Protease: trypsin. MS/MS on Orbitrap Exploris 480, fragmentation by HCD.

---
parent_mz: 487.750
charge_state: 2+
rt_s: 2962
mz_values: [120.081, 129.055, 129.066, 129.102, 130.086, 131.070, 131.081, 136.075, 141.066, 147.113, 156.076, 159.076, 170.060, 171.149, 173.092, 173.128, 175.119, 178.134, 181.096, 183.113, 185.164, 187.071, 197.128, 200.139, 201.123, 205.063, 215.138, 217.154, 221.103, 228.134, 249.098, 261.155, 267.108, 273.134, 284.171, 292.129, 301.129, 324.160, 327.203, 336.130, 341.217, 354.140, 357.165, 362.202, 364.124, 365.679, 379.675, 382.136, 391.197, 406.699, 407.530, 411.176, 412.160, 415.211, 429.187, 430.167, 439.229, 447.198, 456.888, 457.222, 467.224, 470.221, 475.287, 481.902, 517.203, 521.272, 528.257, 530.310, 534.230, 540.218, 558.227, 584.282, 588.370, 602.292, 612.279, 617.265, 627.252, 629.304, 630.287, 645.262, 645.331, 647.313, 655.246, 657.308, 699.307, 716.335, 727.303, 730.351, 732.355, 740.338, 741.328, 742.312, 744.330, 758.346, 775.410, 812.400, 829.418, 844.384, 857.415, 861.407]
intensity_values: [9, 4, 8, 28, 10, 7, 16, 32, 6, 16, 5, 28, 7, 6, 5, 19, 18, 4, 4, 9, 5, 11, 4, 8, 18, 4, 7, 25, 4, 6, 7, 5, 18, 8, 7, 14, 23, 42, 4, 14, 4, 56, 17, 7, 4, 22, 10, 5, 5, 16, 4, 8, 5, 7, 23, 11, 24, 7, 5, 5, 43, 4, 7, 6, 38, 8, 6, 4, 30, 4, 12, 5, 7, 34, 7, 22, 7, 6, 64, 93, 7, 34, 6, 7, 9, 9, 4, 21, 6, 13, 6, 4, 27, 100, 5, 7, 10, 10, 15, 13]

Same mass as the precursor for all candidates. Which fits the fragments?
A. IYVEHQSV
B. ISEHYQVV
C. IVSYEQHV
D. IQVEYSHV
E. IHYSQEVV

Choice B (ISEHYQVV). Matching the b and y ions to the spectrum gives 2 for A, 9 for B, 2 for C, 3 for D and 6 for E.

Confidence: very high, 99%
Fragment assignments: 136.075 is immonium Y | 173.128 is a2 | 183.113 is b2-H2O | 201.123 is b2 | 217.154 is y2 | 327.203 is y3-H2O | 336.130 is internal-SEH-H2O | 354.140 is internal-SEH | 379.675 is b6^2 | 391.197 is internal-YQV | 429.187 is internal-HYQ | 439.229 is a4 | 467.224 is b4 | 517.203 is internal-SEHY | 528.257 is internal-HYQV | 558.227 is internal-EHYQ | 602.292 is a5 | 612.279 is b5-H2O | 630.287 is b5 | 645.331 is y5 | 730.351 is a6 | 740.338 is b6-H2O | 758.346 is b6 | 829.418 is a7 | 844.384 is y7-NH3 | 857.415 is b7 | 861.407 is y7